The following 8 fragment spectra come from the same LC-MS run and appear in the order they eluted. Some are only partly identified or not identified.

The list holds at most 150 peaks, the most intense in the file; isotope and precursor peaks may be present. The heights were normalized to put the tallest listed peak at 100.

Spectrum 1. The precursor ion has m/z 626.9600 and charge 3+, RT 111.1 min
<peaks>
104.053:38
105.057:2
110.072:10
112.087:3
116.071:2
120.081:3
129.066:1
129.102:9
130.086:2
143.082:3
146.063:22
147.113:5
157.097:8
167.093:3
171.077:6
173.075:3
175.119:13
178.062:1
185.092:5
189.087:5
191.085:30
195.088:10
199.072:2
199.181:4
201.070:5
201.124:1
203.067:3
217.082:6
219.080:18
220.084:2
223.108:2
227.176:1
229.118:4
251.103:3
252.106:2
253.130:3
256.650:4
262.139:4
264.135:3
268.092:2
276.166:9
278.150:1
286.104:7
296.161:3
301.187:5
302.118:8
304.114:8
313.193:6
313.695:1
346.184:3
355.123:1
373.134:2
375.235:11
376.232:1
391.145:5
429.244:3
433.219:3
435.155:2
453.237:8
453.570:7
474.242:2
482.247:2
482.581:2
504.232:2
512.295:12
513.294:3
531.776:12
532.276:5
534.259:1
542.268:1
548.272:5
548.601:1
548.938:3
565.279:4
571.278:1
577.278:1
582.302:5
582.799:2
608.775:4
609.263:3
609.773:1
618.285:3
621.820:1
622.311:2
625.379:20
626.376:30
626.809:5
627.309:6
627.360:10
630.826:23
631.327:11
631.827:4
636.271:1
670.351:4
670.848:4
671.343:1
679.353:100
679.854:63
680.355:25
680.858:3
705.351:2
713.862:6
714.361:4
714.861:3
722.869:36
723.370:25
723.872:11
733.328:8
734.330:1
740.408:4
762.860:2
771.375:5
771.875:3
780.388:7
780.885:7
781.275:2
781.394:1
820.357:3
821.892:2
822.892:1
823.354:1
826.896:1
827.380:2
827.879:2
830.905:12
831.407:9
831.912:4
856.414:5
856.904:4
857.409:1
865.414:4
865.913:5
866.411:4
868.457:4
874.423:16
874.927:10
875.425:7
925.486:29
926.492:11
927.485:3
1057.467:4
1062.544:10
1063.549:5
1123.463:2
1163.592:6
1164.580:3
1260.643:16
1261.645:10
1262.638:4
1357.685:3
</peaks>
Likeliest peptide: MSTDSPPTHGQDIHVTR, probability 90%
Matched intensity: 75% | Source protein: Spermatogenesis-associated protein 19, mitochondrial (SPATA19, Q7Z5L4) | Location: 71-87 | Protein's organism: Homo sapiens | Precursor neutral mass: 1877.858 Da | Order not fixed by the main ion series: none
Assignments:
* 104.053 = imm(M)
* 105.057 = imm(M) 13C
* 110.072 = imm(H)
* 112.087 = imm(R-NH3)
* 157.097 = int. SP-CO
* 167.093 = int. HG-CO
* 171.077 = int. ST-H2O
* 175.119 = y1
* 185.092 = int. SP
* 189.087 = int. ST
* 191.085 = a2
* 195.088 = int. HG
* 199.072 = int. TD-H2O
* 201.070 = b2-H2O
* 201.124 = int. VT
* 203.067 = int. DS
* 217.082 = int. TD
* 219.080 = b2
* 220.084 = b2 13C
* 229.118 = int. DI
* 256.650 = y4^2+
* 276.166 = y2
* 278.150 = int. PPT-H2O
* 286.104 = int. STD-H2O
* 296.161 = int. PPT
* 302.118 = b3-H2O
* 304.114 = int. STD
* 313.193 = y5^2+
* 313.695 = y5^2+ 13C
* 375.235 = y3
* 391.145 = int. STDS
* 433.219 = int. PPTH
* 435.155 = b4
* 512.295 = y4
* 531.776 = y9^2+
* 532.276 = y9^2+ 13C
* 582.302 = y10^2+
* 582.799 = y10^2+ 13C
* 621.820 = y11-H2O^2+
* 622.311 = y11-NH3^2+
* 630.826 = y11^2+
* 631.327 = y11^2+ 13C
* 631.827 = y11^2+ 13C2
* 636.271 = int. PTHGQD
* 670.351 = y12-H2O^2+
* 670.848 = y12-H2O^2+ 13C
* 679.353 = y12^2+
* 679.854 = y12^2+ 13C
* 680.355 = y12^2+ 13C2
* 680.858 = y12^2+ 13C3
* 713.862 = y13-H2O^2+
* 714.361 = y13-H2O^2+ 13C
* 714.861 = y13-H2O^2+ 13C2
* 722.869 = y13^2+
* 723.370 = y13^2+ 13C
* 723.872 = y13^2+ 13C2
* 740.408 = y6
* 771.375 = y14-H2O^2+
* 771.875 = y14-H2O^2+ 13C
* 780.388 = y14^2+
* 780.885 = y14^2+ 13C
* 781.394 = y14^2+ 13C2
* 821.892 = y15-H2O^2+
* 830.905 = y15^2+
* 831.407 = y15^2+ 13C
* 831.912 = y15^2+ 13C2
* 865.414 = y16-H2O^2+
* 865.913 = y16-NH3^2+
* 866.411 = y16-NH3^2+ 13C
* 868.457 = y7
* 874.423 = y16^2+
* 874.927 = y16^2+ 13C
* 875.425 = y16^2+ 13C2
* 925.486 = y8
* 926.492 = y8 13C
* 1062.544 = y9
* 1063.549 = y9 13C
* 1163.592 = y10
* 1260.643 = y11
* 1261.645 = y11 13C
* 1262.638 = y11 13C2
* 1357.685 = y12

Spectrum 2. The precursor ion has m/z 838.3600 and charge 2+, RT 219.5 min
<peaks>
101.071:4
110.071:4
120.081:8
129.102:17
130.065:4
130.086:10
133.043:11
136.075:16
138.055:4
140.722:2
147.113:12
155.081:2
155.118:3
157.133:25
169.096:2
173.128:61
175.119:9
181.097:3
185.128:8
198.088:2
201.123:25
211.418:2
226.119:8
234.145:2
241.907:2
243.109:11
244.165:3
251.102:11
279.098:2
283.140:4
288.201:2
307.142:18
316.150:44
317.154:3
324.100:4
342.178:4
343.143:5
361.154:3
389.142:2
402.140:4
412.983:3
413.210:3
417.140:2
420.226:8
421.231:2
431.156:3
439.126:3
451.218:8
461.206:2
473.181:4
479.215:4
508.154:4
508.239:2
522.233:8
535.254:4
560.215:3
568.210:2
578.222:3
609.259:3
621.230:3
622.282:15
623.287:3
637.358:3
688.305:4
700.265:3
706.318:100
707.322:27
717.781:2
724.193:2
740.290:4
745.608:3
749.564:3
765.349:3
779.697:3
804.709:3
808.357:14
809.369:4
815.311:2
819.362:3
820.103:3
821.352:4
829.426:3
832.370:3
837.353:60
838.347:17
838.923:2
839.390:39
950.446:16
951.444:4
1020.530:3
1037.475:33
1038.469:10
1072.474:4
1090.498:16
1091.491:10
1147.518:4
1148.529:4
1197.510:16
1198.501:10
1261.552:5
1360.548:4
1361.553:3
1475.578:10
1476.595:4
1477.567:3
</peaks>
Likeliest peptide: TVDYC(+57.02)SIMPSGC(+57.02)ASK, probability 99%
Matched intensity: 54% | Source protein: Cilia- and flagella-associated protein 65 (CFAP65, Q6ZU64) | Location: 437-451 | Protein's organism: Homo sapiens | Precursor neutral mass: 1674.705 Da | Order not fixed by the main ion series: T1-V2, I7-M8, G11-A13
Assignments:
* 129.102 = y1-H2O
* 130.086 = y1-NH3
* 133.043 = imm(C(cam))
* 136.075 = imm(Y)
* 147.113 = y1
* 173.128 = a2
* 201.123 = b2
* 234.145 = y2
* 251.102 = int. DY-CO
* 279.098 = int. DY
* 316.150 = b3
* 317.154 = b3 13C
* 324.100 = int. YC(+57.02)
* 343.143 = int. C(+57.02)SI-H2O
* 361.154 = int. C(+57.02)SI
* 439.126 = int. DYC(+57.02)
* 451.218 = a4
* 461.206 = b4-H2O
* 473.181 = int. PSGC(+57.02)A
* 479.215 = b4
* 522.233 = y5
* 560.215 = int. PSGC(+57.02)AS
* 609.259 = y6
* 621.230 = b5-H2O
* 688.305 = y7-H2O
* 706.318 = y7
* 707.322 = y7 13C
* 819.362 = y8-H2O
* 821.352 = b7-H2O
* 950.446 = y9
* 951.444 = y9 13C
* 1037.475 = y10
* 1038.469 = y10 13C
* 1197.510 = y11
* 1360.548 = y12
* 1361.553 = y12 13C
* 1475.578 = y13

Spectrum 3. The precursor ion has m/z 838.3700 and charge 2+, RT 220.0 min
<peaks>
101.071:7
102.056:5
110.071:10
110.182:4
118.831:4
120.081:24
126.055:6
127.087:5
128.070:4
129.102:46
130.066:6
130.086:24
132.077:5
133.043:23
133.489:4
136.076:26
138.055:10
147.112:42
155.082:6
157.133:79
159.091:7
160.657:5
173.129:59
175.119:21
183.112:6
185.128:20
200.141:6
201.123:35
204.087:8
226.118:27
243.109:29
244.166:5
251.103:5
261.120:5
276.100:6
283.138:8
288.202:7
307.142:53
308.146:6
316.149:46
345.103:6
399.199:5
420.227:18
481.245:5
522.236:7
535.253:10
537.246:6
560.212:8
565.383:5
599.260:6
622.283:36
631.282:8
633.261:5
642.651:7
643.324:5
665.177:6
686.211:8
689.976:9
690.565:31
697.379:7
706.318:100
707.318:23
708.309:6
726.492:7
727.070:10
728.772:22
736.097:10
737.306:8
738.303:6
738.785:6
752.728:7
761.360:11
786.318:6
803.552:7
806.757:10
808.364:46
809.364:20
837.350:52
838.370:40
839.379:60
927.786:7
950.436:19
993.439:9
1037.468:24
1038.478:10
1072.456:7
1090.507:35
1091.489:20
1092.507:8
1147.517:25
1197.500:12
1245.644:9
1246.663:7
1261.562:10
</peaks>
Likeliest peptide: AIN(+0.98)DNGPGQWSDIC(+57.02)K, probability 85%; else AINDN(+0.98)GPGQWSDIC(+57.02)K, probability 10%
Matched intensity: 38% | Source protein: Tripartite motif-containing protein 42 (TRIM42, Q8IWZ5) | Location: 681-695 | Protein's organism: Homo sapiens | Precursor neutral mass: 1674.725 Da | Order not fixed by the main ion series: A1-I2, N3-D4, G8-Q9
Assignments for the first candidate:
* 101.071 = imm(Q)
* 129.102 = y1-H2O
* 130.086 = y1-NH3
* 133.043 = imm(C(cam))
* 147.112 = y1
* 157.133 = a2
* 159.091 = imm(W)
* 185.128 = b2
* 283.138 = int. PGQ
* 307.142 = y2
* 308.146 = y2 13C
* 345.103 = int. N(+0.98)DN
* 420.227 = y3
* 535.253 = y4
* 537.246 = y9-NH3^2+
* 622.283 = y5
* 631.282 = y11^2+
* 737.306 = y13-H2O^2+
* 808.364 = y6
* 809.364 = y6 13C
* 838.370 = p^2+
* 993.439 = y8
* 1090.507 = y9
* 1147.517 = y10
* 1261.562 = y11
Probable second peptide in the scan: TVDYC(+57.02)SIMPSGC(+57.02)ASK [z=2] - b2 201.123, b3 316.149, y5 522.236, y7 706.318, y9 950.436, y10 1037.468, y11 1197.500

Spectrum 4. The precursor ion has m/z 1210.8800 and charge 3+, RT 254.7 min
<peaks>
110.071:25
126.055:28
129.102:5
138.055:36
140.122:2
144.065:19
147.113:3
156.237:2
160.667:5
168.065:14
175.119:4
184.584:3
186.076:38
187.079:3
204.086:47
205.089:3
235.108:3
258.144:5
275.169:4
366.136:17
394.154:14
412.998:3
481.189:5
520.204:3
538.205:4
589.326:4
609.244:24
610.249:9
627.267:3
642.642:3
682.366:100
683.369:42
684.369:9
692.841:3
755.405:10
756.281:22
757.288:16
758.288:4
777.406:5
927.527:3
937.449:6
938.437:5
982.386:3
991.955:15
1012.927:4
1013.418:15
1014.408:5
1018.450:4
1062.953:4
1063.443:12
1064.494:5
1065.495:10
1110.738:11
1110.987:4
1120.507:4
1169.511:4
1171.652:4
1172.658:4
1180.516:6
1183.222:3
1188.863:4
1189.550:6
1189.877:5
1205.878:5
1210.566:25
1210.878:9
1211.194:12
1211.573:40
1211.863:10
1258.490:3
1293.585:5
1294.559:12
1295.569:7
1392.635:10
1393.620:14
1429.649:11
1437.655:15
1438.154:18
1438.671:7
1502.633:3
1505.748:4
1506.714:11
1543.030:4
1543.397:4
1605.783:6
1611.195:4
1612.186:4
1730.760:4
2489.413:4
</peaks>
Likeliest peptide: C(+57.02)IHSGAMPQNYQDSLGHEVIVNN(+0.98)QC(+57.02)STNSLQK, probability 85%; else something unlisted, probability 15%
Matched intensity: 20% | Source protein: A-kinase anchor protein 4 (AKAP4, Q5JQC9) | Location: 741-772 | Protein's organism: Homo sapiens | Precursor neutral mass: 3629.618 Da | Order not fixed by the main ion series: C1-M7, P8-D13, S14-E18, S26-T27, N28-L30
Assignments:
* 110.071 = imm(H)
* 129.102 = y1-H2O
* 147.113 = y1
* 258.144 = y2-NH3
* 275.169 = y2
* 589.326 = y5
* 777.406 = y7
* 937.449 = y8
* 1013.418 = b18^2+
* 1062.953 = b19^2+
* 1065.495 = y9
* 1110.987 = b20-NH3^2+
* 1180.516 = y10
* 1210.878 = p^3+
* 1294.559 = y11
* 1295.569 = y11 13C
* 1393.620 = y12
* 1437.655 = y25^2+
* 1438.154 = y25^2+ 13C
* 1502.633 = b13
* 1506.714 = y13
* 1605.783 = y14

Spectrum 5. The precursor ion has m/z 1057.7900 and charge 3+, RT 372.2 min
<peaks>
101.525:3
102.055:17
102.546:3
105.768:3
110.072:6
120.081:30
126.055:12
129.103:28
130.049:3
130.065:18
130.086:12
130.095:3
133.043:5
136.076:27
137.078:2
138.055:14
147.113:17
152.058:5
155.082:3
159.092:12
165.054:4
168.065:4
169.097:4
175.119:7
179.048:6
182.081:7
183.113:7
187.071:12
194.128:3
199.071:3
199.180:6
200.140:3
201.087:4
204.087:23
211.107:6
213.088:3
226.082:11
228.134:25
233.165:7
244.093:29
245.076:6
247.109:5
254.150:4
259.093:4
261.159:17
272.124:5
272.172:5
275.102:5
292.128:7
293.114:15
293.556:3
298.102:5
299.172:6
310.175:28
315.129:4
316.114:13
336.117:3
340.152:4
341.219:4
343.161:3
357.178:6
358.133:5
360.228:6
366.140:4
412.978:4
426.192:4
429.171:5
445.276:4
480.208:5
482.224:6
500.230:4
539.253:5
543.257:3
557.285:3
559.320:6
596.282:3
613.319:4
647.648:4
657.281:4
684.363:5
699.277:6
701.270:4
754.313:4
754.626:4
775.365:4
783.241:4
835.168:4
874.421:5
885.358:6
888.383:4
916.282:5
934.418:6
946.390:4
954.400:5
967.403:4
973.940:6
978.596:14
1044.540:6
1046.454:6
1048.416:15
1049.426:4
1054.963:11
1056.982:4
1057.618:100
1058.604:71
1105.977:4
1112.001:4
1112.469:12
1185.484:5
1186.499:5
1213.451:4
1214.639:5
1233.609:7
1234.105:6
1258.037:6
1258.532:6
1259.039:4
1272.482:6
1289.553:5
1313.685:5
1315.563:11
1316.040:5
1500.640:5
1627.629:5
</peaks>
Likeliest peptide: INENADGSFDYGLFQIN(+0.98)SHYWC(+57.02)NDYK, probability 80%; else INENADGSFDYGLFQ(+0.98)INSHYWC(+57.02)NDYK, probability 15%
Source protein: Lysozyme-like protein 6 (LYZL6, O75951) | Location: 62-87 | Protein's organism: Homo sapiens | Precursor neutral mass: 3170.348 Da
Assignments for the first candidate:
* 102.055 = imm(E)
* 110.072 = imm(H)
* 120.081 = imm(F)
* 129.103 = y1-H2O
* 130.086 = y1-NH3
* 133.043 = imm(C(cam))
* 136.076 = imm(Y)
* 137.078 = imm(Y) 13C
* 147.113 = y1
* 159.092 = imm(W)
* 200.140 = a2
* 211.107 = b2-NH3
* 228.134 = b2
* 244.093 = int. ADG
* 292.128 = int. GSF
* 310.175 = y2
* 315.129 = int. ENA
* 336.117 = int. DYG
* 340.152 = b3-NH3
* 357.178 = b3
* 358.133 = int. NEN
* 429.171 = int. NENA
* 539.253 = y4
* 657.281 = b6
* 699.277 = y5
* 885.358 = y6
* 888.383 = y13^2+
* 1046.454 = y16-NH3^2+
* 1048.416 = y7
* 1049.426 = y7 13C
* 1054.963 = y16^2+
* 1112.469 = y17^2+
* 1185.484 = y8
* 1258.037 = y20^2+
* 1258.532 = y20^2+ 13C
* 1259.039 = y20^2+ 13C2
* 1315.563 = y21^2+
* 1500.640 = y11

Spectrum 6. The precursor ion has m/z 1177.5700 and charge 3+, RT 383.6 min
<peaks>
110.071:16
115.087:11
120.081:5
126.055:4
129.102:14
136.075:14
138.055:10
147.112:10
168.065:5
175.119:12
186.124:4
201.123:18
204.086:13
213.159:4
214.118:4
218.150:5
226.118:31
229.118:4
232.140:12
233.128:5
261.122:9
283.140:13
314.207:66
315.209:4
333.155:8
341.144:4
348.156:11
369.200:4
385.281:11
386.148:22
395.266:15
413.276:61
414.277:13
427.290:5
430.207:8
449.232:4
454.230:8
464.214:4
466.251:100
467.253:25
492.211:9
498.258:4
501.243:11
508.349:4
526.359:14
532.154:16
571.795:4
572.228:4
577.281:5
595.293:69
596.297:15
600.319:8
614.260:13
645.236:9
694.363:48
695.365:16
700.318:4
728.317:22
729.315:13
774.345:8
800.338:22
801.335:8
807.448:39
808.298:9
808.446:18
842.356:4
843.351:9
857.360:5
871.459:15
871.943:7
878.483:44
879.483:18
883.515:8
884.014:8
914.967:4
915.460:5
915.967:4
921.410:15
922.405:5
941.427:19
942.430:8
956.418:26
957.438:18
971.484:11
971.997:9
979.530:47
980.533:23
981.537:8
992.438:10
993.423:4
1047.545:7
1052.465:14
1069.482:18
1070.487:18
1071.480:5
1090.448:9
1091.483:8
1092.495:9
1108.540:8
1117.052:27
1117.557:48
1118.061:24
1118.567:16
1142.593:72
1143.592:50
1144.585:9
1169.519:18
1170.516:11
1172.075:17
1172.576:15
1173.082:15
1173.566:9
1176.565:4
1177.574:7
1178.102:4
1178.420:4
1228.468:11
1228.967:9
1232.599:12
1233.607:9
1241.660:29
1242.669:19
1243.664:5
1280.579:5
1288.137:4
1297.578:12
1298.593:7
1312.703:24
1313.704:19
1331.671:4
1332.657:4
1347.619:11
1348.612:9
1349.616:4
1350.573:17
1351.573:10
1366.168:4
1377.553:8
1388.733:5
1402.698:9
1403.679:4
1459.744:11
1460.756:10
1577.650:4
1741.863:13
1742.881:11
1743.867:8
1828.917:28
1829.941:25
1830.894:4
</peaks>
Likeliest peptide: LDPQC(+57.02)WGVNVQPYSGSPANFAVYTALVEPHGR isolated at M+1, probability 80%; else LDPQC(+57.02)WGVNVQ(+0.98)PYSGSPANFAVYTALVEPHGR, probability 10%; else something unlisted, probability 10%
Source protein: Serine hydroxymethyltransferase, cytosolic (SHMT1, P34896) | Location: 106-137 | Protein's organism: Homo sapiens | Precursor neutral mass: 3529.688 Da (M+1 peak)
Assignments for the first candidate:
* 110.071 = imm(H)
* 120.081 = imm(F)
* 136.075 = imm(Y)
* 175.119 = y1
* 186.124 = int. VN-CO
* 201.123 = a2
* 213.159 = int. LV
* 214.118 = int. VN
* 226.118 = int. PQ
* 229.118 = b2
* 232.140 = y2
* 233.128 = int. PY-CO
* 261.122 = int. PY
* 283.140 = int. PAN
* 333.155 = int. ANF
* 341.144 = int. DPQ
* 348.156 = int. PYS
* 369.200 = y3
* 386.148 = int. PQC(+57.02)
* 430.207 = int. PANF
* 454.230 = b4
* 466.251 = y4
* 467.253 = y4 13C
* 492.211 = int. PYSGS
* 501.243 = int. PANFA
* 571.795 = y10^2+
* 572.228 = int. PQC(+57.02)W
* 577.281 = y5-H2O
* 595.293 = y5
* 596.297 = y5 13C
* 614.260 = b5
* 694.363 = y6
* 695.365 = y6 13C
* 728.317 = int. PQC(+57.02)WGV
* 729.315 = int. PQC(+57.02)WGV 13C
* 800.338 = b6
* 801.335 = b6 13C
* 807.448 = y7
* 808.446 = y7 13C
* 857.360 = b7
* 871.459 = y16^2+
* 878.483 = y8
* 879.483 = y8 13C
* 914.967 = y17^2+
* 956.418 = b8
* 979.530 = y9
* 980.533 = y9 13C
* 981.537 = y9 13C2
* 1052.465 = b9-H2O
* 1108.540 = y21-NH3^2+
* 1117.052 = y21^2+
* 1117.557 = y21^2+ 13C
* 1118.061 = y21^2+ 13C2
* 1118.567 = y21^2+ 13C3
* 1142.593 = y10
* 1143.592 = y10 13C
* 1172.075 = y22-H2O^2+
* 1172.576 = y22-H2O^2+ 13C
* 1173.082 = y22-H2O^2+ 13C2
* 1241.660 = y11
* 1242.669 = y11 13C
* 1243.664 = y11 13C2
* 1280.579 = b11-NH3
* 1312.703 = y12
* 1313.704 = y12 13C
* 1828.917 = y17

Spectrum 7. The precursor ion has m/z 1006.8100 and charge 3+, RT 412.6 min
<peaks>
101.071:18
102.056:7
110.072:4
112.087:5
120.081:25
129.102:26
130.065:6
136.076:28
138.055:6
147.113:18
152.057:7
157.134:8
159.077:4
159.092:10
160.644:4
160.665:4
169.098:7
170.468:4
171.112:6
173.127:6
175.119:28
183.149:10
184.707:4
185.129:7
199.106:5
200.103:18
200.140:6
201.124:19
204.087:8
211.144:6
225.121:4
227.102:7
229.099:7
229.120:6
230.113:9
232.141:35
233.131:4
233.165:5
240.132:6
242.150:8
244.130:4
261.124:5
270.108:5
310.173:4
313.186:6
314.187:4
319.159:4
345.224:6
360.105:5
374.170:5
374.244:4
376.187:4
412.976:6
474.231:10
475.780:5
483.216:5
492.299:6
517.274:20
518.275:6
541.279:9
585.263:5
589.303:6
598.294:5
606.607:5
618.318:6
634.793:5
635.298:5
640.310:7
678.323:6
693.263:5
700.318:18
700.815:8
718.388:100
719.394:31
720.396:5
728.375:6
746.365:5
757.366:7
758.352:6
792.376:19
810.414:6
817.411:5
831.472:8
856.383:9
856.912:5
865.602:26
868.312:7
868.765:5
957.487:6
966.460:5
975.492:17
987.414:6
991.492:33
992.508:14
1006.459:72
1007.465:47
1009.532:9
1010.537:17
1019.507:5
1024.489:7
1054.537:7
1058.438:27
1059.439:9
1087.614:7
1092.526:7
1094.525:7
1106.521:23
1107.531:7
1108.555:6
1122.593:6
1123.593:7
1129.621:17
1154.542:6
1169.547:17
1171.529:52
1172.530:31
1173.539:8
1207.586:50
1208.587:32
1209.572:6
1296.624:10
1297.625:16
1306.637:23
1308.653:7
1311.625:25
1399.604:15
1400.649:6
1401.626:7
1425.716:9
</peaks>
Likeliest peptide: IADYDEVHDIPMIAQ(+0.98)VTDC(+57.02)LPEFIGR, probability 85%; else IADYDEVHDIPMIAQVTDC(+57.02)LPEFIGR isolated at M+1, probability 10%
Matched intensity: 49% | Source protein: LRP2-binding protein (LRP2BP, Q9P2M1) | Location: 269-294 | Protein's organism: Homo sapiens | Precursor neutral mass: 3017.408 Da | Order not fixed by the main ion series: I1-A2, D3-D9, I13-A14, P21-E22
Assignments for the first candidate:
* 102.056 = imm(E)
* 110.072 = imm(H)
* 112.087 = imm(R-NH3)
* 120.081 = imm(F)
* 136.076 = imm(Y)
* 157.134 = a2
* 171.112 = int. IG
* 173.127 = int. VT-CO
* 175.119 = y1
* 183.149 = int. IP-CO
* 185.129 = b2
* 199.106 = int. PE-CO
* 201.124 = int. VT
* 211.144 = int. IP
* 227.102 = int. PE
* 229.099 = int. PM
* 229.120 = int. EV
* 232.141 = y2
* 345.224 = y3
* 374.170 = int. PEF
* 492.299 = y4
* 634.793 = b11^2+
* 635.298 = b11^2+ 13C
* 700.318 = b12^2+
* 700.815 = b12^2+ 13C
* 718.388 = y6
* 719.394 = y6 13C
* 720.396 = y6 13C2
* 792.376 = b14^2+
* 810.414 = y14^2+
* 831.472 = y7
* 856.912 = b15^2+
* 991.492 = y8
* 1058.438 = b9
* 1059.439 = b9 13C
* 1106.521 = y9
* 1107.531 = y9 13C
* 1171.529 = b10
* 1172.530 = b10 13C
* 1173.539 = b10 13C2
* 1207.586 = y10
* 1208.587 = y10 13C
* 1306.637 = y11
* 1399.604 = b12

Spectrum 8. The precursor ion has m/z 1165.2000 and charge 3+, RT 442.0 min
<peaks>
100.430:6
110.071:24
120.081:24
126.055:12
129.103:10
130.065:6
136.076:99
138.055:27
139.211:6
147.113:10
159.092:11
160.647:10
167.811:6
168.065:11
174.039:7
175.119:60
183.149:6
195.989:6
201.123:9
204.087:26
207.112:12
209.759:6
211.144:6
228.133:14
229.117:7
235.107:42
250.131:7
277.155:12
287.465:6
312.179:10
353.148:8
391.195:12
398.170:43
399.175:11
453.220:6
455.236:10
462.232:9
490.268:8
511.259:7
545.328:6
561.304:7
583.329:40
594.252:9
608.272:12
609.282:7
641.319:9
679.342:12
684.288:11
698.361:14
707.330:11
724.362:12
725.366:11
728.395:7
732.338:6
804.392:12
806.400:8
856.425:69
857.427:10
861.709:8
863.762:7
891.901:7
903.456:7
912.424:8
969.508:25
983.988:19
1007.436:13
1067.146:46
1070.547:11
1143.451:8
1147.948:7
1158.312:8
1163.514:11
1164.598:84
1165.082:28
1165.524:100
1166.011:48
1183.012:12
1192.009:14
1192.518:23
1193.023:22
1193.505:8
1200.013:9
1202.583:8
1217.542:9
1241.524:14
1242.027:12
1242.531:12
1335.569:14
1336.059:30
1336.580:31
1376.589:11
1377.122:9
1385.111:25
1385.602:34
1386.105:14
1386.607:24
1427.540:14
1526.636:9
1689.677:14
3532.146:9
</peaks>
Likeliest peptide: YAYLNVVGMVGSIDNDFC(+57.02)GTDMTIGTDSALHR isolated at M+1, probability 90%
Matched intensity: 50% | Source protein: ATP-dependent 6-phosphofructokinase, platelet type (PFKP, Q01813) | Location: 162-193 | Protein's organism: Homo sapiens | Precursor neutral mass: 3492.578 Da (M+1 peak) | Order not fixed by the main ion series: Y1-A2, N5-V6, G8-V10, S12-M22, G25-T26, S28-L30
Assignments:
* 110.071 = imm(H)
* 120.081 = imm(F)
* 136.076 = imm(Y)
* 175.119 = y1
* 201.123 = int. SI
* 207.112 = a2
* 228.133 = int. LN
* 229.117 = int. ID
* 235.107 = b2
* 277.155 = int. YL
* 312.179 = y2
* 391.195 = y7-H2O^2+
* 398.170 = b3
* 399.175 = b3 13C
* 462.232 = int. AYLN
* 511.259 = b4
* 583.329 = y5
* 608.272 = b5-NH3
* 698.361 = y6
* 707.330 = b6-NH3
* 724.362 = b6
* 725.366 = b6 13C
* 806.400 = b7-NH3
* 856.425 = y8
* 857.427 = y8 13C
* 969.508 = y9
* 1070.547 = y10
* 1163.514 = y21^2+
* 1183.012 = y22-H2O^2+
* 1192.009 = y22^2+
* 1192.518 = y22^2+ 13C
* 1193.023 = y22^2+ 13C2
* 1335.569 = y25^2+
* 1336.059 = y25^2+ 13C
* 1376.589 = y26-NH3^2+
* 1385.111 = y26^2+
* 1385.602 = y26^2+ 13C
* 1386.105 = y26^2+ 13C2
* 1386.607 = y26^2+ 13C3

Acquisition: Sample source (organism): Homo sapiens. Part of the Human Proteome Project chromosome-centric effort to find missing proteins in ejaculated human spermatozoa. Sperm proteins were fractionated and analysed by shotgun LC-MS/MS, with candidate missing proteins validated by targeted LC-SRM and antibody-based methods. Sample conditions: material: ejaculated spermatozoa. Digestion was done with trypsin. How were the ions fragmented? By HCD.